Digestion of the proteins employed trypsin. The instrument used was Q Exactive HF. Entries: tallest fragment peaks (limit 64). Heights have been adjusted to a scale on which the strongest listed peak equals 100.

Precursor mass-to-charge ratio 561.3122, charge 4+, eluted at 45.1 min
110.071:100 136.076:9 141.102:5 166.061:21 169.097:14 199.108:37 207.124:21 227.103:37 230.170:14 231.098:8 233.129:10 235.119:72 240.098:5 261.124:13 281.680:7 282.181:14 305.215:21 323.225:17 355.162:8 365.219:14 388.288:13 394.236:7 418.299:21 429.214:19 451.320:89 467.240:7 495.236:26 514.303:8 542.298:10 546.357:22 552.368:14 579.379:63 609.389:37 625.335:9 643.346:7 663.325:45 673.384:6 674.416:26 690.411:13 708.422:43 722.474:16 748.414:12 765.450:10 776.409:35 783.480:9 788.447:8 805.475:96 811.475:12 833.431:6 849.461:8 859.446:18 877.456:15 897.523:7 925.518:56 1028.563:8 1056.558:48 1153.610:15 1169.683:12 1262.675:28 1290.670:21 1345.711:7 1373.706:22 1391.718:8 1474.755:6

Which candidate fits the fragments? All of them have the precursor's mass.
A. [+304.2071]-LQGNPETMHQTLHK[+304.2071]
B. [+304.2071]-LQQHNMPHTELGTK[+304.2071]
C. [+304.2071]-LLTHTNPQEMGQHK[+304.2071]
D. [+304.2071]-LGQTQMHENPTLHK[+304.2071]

Answer B: [+304.2071]-LQQHNMPHTELGTK[+304.2071]. The b and y ions that match come to 3 for A, 13 for B, 2 for C and 2 for D.

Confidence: 0.99
Identified fragments: 451.320 [y1]; 552.368 [y2]; 609.389 [y3]; 722.474 [y4]; 418.299 [b1]; 546.357 [b2]; 674.416 [b3]; 811.475 [b4]; 925.518 [b5]; 1056.558 [b6]; 1153.610 [b7]; 1290.670 [b8]; 1391.718 [b9]; 1373.706 [b9-H2O]; 783.480 [a4]; 897.523 [a5]; 1028.563 [a6]; 1262.675 [a8]; 110.071 [imm H]; 305.215 [intact tag]